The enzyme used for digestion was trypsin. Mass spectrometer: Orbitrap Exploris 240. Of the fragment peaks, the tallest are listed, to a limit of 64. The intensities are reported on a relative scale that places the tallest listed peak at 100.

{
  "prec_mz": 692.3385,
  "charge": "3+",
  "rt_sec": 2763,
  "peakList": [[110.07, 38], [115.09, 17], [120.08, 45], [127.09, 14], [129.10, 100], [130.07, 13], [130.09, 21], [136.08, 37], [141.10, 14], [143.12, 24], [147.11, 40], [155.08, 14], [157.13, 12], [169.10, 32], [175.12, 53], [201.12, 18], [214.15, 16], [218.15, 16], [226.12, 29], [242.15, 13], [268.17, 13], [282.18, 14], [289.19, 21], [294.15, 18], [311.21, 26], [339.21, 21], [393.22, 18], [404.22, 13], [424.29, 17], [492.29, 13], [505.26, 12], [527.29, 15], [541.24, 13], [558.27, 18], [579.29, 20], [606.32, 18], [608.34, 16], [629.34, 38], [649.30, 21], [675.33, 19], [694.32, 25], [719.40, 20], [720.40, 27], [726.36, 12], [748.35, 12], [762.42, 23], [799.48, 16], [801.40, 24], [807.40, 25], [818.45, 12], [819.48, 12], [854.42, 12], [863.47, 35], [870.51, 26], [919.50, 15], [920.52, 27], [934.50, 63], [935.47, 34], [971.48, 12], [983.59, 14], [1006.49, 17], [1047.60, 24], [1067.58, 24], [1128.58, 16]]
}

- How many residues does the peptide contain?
  17 residues in total.

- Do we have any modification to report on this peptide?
  The answer is no.

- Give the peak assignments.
  175.12,y_1 +R
226.12,y_3 2+ +FE
579.29,y_4 +Q
694.32,y_5 +D
807.40,y_6 +L
935.47,y_7 +Q
1006.49,y_8 +A
675.33,y_11 2+ +QNT
558.27,b_4
726.36,b_6 +PA
854.42,b_7 +Q
541.24,b_4-NH3
120.08,imm(F)

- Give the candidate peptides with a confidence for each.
  KWENPAQNTAQLDQFER
Estimated probability: 99%

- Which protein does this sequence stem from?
  cAMP-dependent protein kinase catalytic subunit alpha (Q95J97), residues 30 to 46.

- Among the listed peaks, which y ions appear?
  y1, y3, y4, y5, y6, y7, y8 and y11.

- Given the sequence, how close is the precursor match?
  theoretical_mz=692.3362; error=+3.3 ppm.

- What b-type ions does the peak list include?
  b4, b6 and b7.